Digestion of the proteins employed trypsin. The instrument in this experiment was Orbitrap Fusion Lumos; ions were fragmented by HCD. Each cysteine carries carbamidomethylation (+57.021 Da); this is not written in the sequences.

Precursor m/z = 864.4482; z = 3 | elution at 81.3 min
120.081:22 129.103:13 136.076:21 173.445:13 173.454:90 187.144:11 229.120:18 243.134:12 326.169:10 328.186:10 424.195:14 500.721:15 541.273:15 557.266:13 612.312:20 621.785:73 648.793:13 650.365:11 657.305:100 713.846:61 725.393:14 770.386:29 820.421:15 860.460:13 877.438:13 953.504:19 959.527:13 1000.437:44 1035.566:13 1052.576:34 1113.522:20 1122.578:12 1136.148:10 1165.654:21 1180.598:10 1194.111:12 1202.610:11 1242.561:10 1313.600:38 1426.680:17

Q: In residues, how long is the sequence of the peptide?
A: 23 residues.

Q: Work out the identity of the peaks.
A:
- 229.120: int. DL
- 243.134: int. IE
- 328.186: int. IVD
- 424.195: int. ANHT
- 500.721: b8^2
- 541.273: y5
- 557.266: b9^2
- 612.312: y6
- 621.785: b10^2
- 648.793: b11-17^2
- 657.305: b11^2
- 713.846: b12^2
- 725.393: y7
- 770.386: b13^2
- 877.438: b15^2
- 953.504: y9
- 1000.437: b8
- 1052.576: y10
- 1113.522: b9
- 1165.654: y11
- 1242.561: b10
- 1313.600: b11
- 1426.680: b12

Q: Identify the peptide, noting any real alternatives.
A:
1. RIENNDEELEALIVDLIANHTIG, 99%